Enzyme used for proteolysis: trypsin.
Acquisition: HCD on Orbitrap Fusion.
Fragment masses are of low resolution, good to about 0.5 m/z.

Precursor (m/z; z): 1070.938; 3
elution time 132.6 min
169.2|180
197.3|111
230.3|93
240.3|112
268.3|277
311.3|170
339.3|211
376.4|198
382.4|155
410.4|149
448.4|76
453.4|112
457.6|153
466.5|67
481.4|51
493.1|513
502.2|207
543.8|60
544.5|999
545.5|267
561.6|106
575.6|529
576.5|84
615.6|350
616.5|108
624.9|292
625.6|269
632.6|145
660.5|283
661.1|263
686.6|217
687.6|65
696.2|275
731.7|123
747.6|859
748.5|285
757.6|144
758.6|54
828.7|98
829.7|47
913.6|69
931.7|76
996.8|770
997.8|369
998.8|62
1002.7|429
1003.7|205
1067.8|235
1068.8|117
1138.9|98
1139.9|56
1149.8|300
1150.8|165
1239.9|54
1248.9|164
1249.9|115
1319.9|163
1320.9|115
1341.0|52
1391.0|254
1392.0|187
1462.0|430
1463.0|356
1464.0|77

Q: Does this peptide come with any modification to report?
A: Yes. Present: a TMT 6/10/11-plex tag on the N-terminus and a TMT 6/10/11-plex tag on K31.

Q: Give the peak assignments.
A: 544.5 (y3+) | 747.6 (b5+) | 996.8 (y9+) | 575.6 (b9++) | 1462.0 (b13+) | 1002.7 (b8+) | 997.8 (y9+ isotope) | 1463.0 (b13+ isotope) | 615.6 (y4+) | 1149.8 (b9+) | 748.5 (b5+ isotope) | 696.2 (b12++) | 545.5 (y3+ isotope) | 1391.0 (b12+) | 1067.8 (y10+) | 686.6 (y5+) | 502.2 (b8++) | 1003.7 (b8+ isotope) | 376.4 (y1+) | 1392.0 (b12+ isotope) | 1150.8 (b9+ isotope) | 1248.9 (b10+) | 1319.9 (b11+) | 632.6 (b4+) | 757.6 (y6+) | 731.7 (b13++) | 1068.8 (y10+ isotope) | 1320.9 (b11+ isotope) | 1249.9 (b10+ isotope) | 616.5 (y4+ isotope) | 561.6 (b3+) | 828.7 (y7+) | 1138.9 (y11+) | 931.7 (b7+) | 448.4 (b2+) | 913.6 (b7-H2O+) | 466.5 (b7++) | 687.6 (y5+ isotope) | 1139.9 (y11+ isotope) | 758.6 (y6+ isotope) | 1239.9 (y12+) | 1341.0 (y13+)

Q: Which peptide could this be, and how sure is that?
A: [+229.1629]-AFLADPSAFVAAAPVAAATTAAPAAAAAPAK[+229.1629]
Probability correct: 0.99
Not ruled out: -

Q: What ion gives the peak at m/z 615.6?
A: The ion y4+ accounts for m/z 615.6: the last 4 residues (APAK), charge 1+.